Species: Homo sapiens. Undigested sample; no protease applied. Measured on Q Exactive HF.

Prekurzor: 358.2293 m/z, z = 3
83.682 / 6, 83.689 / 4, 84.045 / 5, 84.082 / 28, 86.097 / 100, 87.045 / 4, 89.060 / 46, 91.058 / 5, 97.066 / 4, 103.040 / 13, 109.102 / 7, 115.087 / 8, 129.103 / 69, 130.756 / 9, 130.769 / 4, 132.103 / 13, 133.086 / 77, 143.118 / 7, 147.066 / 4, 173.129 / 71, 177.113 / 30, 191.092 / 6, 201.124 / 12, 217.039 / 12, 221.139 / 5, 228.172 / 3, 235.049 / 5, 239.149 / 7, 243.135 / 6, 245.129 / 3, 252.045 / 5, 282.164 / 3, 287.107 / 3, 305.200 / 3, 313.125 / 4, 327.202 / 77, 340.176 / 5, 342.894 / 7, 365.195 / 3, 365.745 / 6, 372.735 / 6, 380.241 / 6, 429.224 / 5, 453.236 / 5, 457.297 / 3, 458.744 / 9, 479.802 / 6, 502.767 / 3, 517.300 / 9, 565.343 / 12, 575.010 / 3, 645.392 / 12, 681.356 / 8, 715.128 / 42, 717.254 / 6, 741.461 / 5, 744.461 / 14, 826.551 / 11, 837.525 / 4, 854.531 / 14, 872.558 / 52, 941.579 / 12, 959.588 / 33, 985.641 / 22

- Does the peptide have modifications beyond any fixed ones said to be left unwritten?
  No modifications to list.

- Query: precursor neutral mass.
  The m/z less the proton mass (1.00728), all multiplied by 3, is 1071.666 Da.

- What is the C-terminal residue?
  The residue is leucine or isoleucine (L/I).

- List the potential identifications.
  SLKVKKQEL
Estimated confidence: 99%

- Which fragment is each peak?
  84.045: immonium E-H2O
84.082: immonium K-NH3
86.097: immonium L/I
132.103: y1
173.129: a2
201.124: b2
243.135: y2-H2O
372.735: y6²⁺
517.300: y4
645.392: y5
744.461: y6
872.558: y7
941.579: b8
985.641: y8

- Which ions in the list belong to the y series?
  y1, y4, y5, y6, y7 and y8.

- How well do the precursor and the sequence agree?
  Referenced to the computed m/z of 358.2290, the error is +0.8 ppm.

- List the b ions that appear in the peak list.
  b2 and b8.